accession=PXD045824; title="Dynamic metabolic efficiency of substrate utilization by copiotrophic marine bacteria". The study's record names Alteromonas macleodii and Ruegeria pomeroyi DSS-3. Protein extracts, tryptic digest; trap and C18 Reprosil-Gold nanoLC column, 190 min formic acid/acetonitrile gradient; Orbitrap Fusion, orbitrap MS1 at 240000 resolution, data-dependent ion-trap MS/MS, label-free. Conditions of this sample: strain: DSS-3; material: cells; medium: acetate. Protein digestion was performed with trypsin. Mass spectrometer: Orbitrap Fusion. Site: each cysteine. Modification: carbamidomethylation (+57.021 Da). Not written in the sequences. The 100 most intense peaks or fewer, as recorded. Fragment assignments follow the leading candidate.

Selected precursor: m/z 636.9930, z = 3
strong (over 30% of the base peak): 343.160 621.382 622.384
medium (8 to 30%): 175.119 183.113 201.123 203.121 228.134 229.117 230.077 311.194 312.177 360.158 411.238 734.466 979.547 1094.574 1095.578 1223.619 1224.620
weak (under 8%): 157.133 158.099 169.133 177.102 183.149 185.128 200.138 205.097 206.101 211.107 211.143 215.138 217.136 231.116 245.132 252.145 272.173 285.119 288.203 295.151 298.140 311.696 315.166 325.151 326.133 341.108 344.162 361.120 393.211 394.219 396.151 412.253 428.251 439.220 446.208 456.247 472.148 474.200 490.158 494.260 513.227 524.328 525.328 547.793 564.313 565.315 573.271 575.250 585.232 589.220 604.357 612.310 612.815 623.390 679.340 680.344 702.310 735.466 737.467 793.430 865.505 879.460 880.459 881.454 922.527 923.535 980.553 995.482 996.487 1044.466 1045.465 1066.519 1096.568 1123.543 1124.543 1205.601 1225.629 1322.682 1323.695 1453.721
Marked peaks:
ion	m/z
y1 +R	175.119
y2 +H	312.177
y4 +LV	524.328
y5 +P	621.382
y5++	311.194
y6 +I	734.466
y7 +M	865.505
y8 +G	922.527
y9 +G	979.547
y10 +N(+0.98)	1094.574
y10++	547.793
y11 +E	1223.619
y11++	612.310
y12 +V	1322.682
y13 +M	1453.721
b2 +LN	228.134
b3 +D	343.160
b4 +I	456.247
b10	1044.466
y2-NH3	295.151
y3-NH3	394.219
y5-NH3	604.357
y11-H2O	1205.601
b2-NH3	211.107
b3-H2O	325.151
b3-NH3	326.133
b4-NH3	439.220
a2	200.138
a3	315.166
a4	428.251
internal IP-CO	183.149
internal DI-CO	201.123
internal MV-CO	203.121
internal IP	211.143
internal IM-CO	217.136
internal DI	229.117
internal ND	230.077
internal MV	231.116
internal IM	245.132
internal DIM	360.158
internal N(+0.98)GGM	361.120
internal NDIM	474.200
y5++ isotope	311.696
b3 isotope	344.162
y4 isotope	525.328
y11++ isotope	612.815
y5 isotope	622.384
y5 2nd isotope	623.390
y6 isotope	735.466
y8 isotope	923.535
y9 isotope	980.553
b10 isotope	1045.465
y10 isotope	1095.578
y11 isotope	1224.620
y11 2nd isotope	1225.629
y12 isotope	1323.695
Proposed peptide: LNDIMVEN(+0.98)GGMIPLVHR - 99%
PTMs: deamidation on N8
Monoisotopic mass: 1907.9597 Da
Mass error: -1.3 ppm
Species: Ruegeria pomeroyi
Observed mass: 1907.957 Da